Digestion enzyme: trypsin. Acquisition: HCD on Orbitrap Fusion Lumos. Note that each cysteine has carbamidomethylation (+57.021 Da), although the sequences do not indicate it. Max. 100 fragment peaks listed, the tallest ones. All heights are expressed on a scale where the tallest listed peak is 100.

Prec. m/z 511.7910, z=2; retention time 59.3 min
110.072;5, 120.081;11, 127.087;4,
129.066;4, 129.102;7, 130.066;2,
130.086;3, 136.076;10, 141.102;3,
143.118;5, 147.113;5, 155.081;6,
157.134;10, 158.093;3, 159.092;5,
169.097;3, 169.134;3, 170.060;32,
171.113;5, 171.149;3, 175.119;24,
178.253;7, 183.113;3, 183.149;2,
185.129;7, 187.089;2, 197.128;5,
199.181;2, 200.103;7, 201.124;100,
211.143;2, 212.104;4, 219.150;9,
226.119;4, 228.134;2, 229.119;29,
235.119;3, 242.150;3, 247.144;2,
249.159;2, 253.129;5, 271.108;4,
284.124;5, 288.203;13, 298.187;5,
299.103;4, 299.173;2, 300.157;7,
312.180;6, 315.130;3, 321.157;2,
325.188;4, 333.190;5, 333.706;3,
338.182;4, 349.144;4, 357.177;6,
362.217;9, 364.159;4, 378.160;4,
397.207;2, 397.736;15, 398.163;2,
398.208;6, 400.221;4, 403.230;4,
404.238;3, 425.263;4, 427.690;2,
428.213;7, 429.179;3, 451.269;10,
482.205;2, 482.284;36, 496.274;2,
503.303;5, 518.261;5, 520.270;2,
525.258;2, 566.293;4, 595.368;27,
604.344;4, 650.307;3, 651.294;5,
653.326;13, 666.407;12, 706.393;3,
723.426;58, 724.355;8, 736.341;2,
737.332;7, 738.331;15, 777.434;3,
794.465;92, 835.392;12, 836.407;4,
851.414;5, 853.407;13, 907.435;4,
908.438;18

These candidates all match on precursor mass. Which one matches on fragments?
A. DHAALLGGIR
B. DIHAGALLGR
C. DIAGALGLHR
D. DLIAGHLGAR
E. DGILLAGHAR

Select C (DIAGALGLHR). The b and y ions that match come to 2 for A, 4 for B, 16 for C, 5 for D and 2 for E.

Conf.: 99%
What each peak is:
110.072	imm. H
129.066	int AG
143.118	int LG-CO
157.134	int IA-CO
158.093	y1-NH3
171.113	int LG
175.119	y1
185.129	int IA
200.103	int AGA
201.124	a2
229.119	b2
242.150	int IAG
298.187	y5++
299.173	int GALG
300.157	b3
312.180	y2
333.706	y6++
357.177	b4
362.217	y7++
397.736	y8++
400.221	a5
425.263	y3
428.213	b5
482.284	y4
595.368	y5
666.407	y6
723.426	y7
777.434	y8-NH3
794.465	y8